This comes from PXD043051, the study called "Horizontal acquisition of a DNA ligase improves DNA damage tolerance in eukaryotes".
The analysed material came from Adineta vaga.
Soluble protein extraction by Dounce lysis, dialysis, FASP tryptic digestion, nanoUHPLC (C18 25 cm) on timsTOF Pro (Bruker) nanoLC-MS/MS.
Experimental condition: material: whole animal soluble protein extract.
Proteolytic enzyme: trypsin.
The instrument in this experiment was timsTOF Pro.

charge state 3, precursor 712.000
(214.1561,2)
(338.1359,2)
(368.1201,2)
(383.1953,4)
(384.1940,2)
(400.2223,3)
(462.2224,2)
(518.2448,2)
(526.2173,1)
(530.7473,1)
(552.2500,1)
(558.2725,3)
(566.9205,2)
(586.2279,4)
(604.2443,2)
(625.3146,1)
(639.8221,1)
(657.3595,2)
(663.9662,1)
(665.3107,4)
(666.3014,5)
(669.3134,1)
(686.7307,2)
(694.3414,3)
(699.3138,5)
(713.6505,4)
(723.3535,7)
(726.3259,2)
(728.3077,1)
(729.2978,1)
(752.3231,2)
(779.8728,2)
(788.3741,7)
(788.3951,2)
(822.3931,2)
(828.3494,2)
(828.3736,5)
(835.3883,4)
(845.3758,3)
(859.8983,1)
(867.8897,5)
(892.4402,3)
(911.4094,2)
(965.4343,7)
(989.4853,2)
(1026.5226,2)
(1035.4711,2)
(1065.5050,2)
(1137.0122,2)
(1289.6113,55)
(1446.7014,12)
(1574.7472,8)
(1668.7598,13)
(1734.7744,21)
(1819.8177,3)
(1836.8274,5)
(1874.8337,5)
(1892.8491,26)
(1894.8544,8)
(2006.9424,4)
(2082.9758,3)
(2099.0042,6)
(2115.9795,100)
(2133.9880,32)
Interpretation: QLGTC[Carbamidomethyl]EGVPQVHYFGPC[Carbamidomethyl]GK [99%]
Formula: C93H140N26O28S2 | Theoretical neutral mass: 2132.9772 Da | Intensity explained: 45% | Bonds covered: 10 of 18 | Measured neutral mass: 2132.978 Da | Residues whose order the peaks leave open: G3-T4, G7-V8, P9-V11, G15-K19
Ion assignments: [(214.1561, "a2"), (383.1953, "b4-NH3"), (400.2223, "b4"), (518.2448, "y5"), (625.3146, "int. PQVHY"), (665.3107, "y6"), (669.3134, "y18+++"), (723.3535, "y13++"), (728.3077, "b7-H2O"), (729.2978, "b7-NH3"), (828.3494, "b8-NH3"), (828.3736, "y7"), (845.3758, "b8"), (867.8897, "y15++"), (965.4343, "y8"), (1289.6113, "y11"), (1574.7472, "y14"), (1734.7744, "y15"), (1874.8337, "y17-H2O"), (1892.8491, "y17"), (2133.9880, "parent")]